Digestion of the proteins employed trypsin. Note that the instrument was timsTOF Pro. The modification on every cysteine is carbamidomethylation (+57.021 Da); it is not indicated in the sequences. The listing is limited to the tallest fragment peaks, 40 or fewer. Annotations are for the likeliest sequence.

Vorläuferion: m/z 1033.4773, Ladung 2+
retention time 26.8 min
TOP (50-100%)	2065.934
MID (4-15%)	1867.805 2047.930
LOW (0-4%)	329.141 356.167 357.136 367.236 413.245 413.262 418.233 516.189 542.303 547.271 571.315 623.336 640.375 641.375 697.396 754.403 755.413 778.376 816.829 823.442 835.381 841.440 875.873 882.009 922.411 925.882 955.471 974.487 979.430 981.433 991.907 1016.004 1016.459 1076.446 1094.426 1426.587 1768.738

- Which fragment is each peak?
  418.23 is y4+, 547.27 is y5+, 623.34 is b6-NH3+, 640.38 is b6+, 697.40 is b7+, 754.40 is b8+, 823.44 is b9-H2O+, 835.38 is y9+, 841.44 is b9+, 875.87 is y19-H2O++, 922.41 is y10+, 925.88 is y20-NH3++, 955.47 is b10-NH3+, 979.43 is y11+, 1076.45 is y12-H2O+, 1426.59 is y16+, 1768.74 is y19+, 1867.81 is y20+, 2065.93 is precursor+

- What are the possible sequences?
    VVVNDLGGSMDGSGGSSEAAQ[+0.9840]K (highly likely)